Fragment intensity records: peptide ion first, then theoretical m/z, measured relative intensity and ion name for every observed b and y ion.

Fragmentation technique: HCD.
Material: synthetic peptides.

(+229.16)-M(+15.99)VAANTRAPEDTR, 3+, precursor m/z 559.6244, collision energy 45
688.326   7 "y6"
650.834   1 "y12^2+"
617.289   9 "y5"
601.300   1 "y11^2+"
547.311   2 "b3"
520.236   2 "y4"
476.274   3 "b2"
422.717   4 "y7^2+"
391.194   3 "y3"
377.206   2 "b1"
309.148   2 "y5^2+"
276.167   100 "y2"
175.119   19 "y1"

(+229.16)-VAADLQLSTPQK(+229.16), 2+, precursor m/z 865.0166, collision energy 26
1400.795   24 "y11"
1353.758   7 "b11"
1329.758   10 "y10"
1258.720   11 "y9"
1143.693   40 "y8"
1128.646   26 "b9"
1030.609   19 "y7"
1027.599   19 "b8"
940.567   34 "b7"
902.551   30 "y6"
827.482   40 "b6"
789.467   42 "y5"
702.435   25 "y4"
699.424   24 "b5"
601.387   100 "y3"
586.340   70 "b4"
504.334   2 "y2"
471.313   19 "b3"
400.276   21 "b2"
376.276   22 "y1"
329.239   35 "b1"

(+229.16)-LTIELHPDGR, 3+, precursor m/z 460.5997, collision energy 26
936.572   1 "b6"
823.406   2 "y7"
799.513   62 "b5"
694.363   3 "y6"
686.429   51 "b4"
581.279   10 "y5"
574.829   12 "b8^2+"
557.386   9 "b3"
519.272   1 "y9^2+"
468.789   25 "b6^2+"
444.302   6 "b2"
444.220   100 "y4"
412.206   1 "y7^2+"
347.685   14 "y6^2+"
347.167   3 "y3"
343.254   2 "b1"
291.143   19 "y5^2+"
232.140   32 "y2"
222.614   7 "y4^2+"
175.119   1 "y1"

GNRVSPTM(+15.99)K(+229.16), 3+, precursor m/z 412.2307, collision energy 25
721.412   4 "y4"
712.374   19 "b7"
624.359   26 "y3"
611.326   2 "b6"
532.310   5 "y7^2+"
523.311   98 "y2"
514.273   100 "b5"
430.208   3 "b8^2+"
427.241   13 "b4"
404.725   6 "y5^2+"
376.276   88 "y1"
361.209   44 "y4^2+"
356.690   24 "b7^2+"
328.173   11 "b3"
312.683   6 "y3^2+"
306.167   29 "b6^2+"
262.159   13 "y2^2+"
257.640   6 "b5^2+"

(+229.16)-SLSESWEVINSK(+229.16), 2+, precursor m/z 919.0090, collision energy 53
1048.515   2 "b7"
919.472   2 "b6"
733.393   16 "b5"
690.435   1 "y4"
646.361   23 "b4"
577.351   3 "y3"
517.318   25 "b3"
463.308   7 "y2"
430.286   30 "b2"
376.276   9 "y1"
317.202   100 "b1"

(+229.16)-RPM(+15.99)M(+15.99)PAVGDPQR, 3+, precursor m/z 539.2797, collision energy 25
839.437   2 "y8"
721.360   2 "b11^2+"
671.347   1 "y6"
608.804   100 "b9^2+"
572.279   1 "y5"
522.780   1 "b7^2+"
400.230   76 "y3"
389.201   1 "b4^2+"
175.119   3 "y1"

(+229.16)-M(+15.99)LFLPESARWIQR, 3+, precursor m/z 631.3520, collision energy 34
976.538   9 "b6"
859.469   15 "b12^2+"
795.439   5 "b11^2+"
758.442   24 "y5"
750.442   29 "b4"
738.897   4 "b10^2+"
701.883   16 "y11^2+"
645.858   4 "b9^2+"
637.358   30 "b3"
628.349   8 "y10^2+"
602.341   18 "y4"
571.807   15 "y9^2+"
490.290   17 "b2"
458.759   100 "y7^2+"
416.262   6 "y3"
415.243   4 "y6^2+"
377.206   11 "b1"
303.178   6 "y2"
175.119   60 "y1"

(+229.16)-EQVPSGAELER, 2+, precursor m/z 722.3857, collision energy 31
1269.652   34 "b10"
1140.610   11 "b9"
1085.559   25 "y10"
1027.526   40 "b8"
957.500   18 "y9"
898.483   13 "b7"
858.432   100 "y8"
827.446   6 "b6"
770.425   6 "b5"
761.379   5 "y7"
683.393   2 "b4"
674.347   2 "y6"
617.325   2 "y5"
586.340   100 "b3"
487.271   50 "b2"
417.246   25 "y3"
359.213   32 "b1"
304.162   2 "y2"
175.119   52 "y1"

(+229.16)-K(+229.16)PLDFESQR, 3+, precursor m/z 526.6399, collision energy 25
991.484   37 "y8"
894.432   3 "y7"
781.348   5 "y6"
702.400   22 "b8^2+"
666.321   43 "y5"
638.371   13 "b7^2+"
594.855   37 "b6^2+"
587.428   11 "b1"
530.334   6 "b5^2+"
519.252   3 "y4"
496.246   11 "y8^2+"
456.800   100 "b4^2+"
399.286   6 "b3^2+"
390.210   15 "y3"
342.744   1 "b2^2+"
294.218   66 "b1^2+"
175.119   16 "y1"

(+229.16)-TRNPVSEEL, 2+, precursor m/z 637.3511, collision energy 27
1013.558   4 "b7"
884.515   2 "b6"
797.483   6 "b5"
673.340   10 "y6"
601.362   12 "b3"
571.804   100 "b8^2+"
507.283   33 "b7^2+"
487.319   4 "b2"
477.219   4 "y4"
442.761   8 "b6^2+"
399.245   20 "b5^2+"
390.187   2 "y3"
349.711   1 "b4^2+"
331.218   2 "b1"
261.145   5 "y2"
132.102   5 "y1"

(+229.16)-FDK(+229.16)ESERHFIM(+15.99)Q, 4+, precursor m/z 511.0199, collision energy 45
847.424   4 "y6"
817.938   7 "b9^2+"
744.404   7 "b8^2+"
675.875   63 "b7^2+"
597.824   61 "b6^2+"
583.323   12 "b10^3+"
545.628   47 "b9^3+"
533.303   27 "b5^2+"
496.605   78 "b8^3+"
492.266   51 "b2"
489.787   37 "b4^2+"
450.919   100 "b7^3+"
425.265   28 "b3^2+"
377.239   17 "b1"
294.112   20 "y2"
147.076   57 "y1"

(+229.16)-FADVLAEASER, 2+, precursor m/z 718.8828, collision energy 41
1060.527   12 "y10"
1046.572   3 "b8"
989.490   7 "y9"
975.535   12 "b7"
874.463   42 "y8"
846.492   20 "b6"
775.455   37 "b5"
662.371   55 "b4"
591.273   5 "y5"
563.303   100 "b3"
462.231   48 "y4"
448.276   16 "b2"
391.194   8 "y3"
377.239   36 "b1"
304.162   8 "y2"
175.119   85 "y1"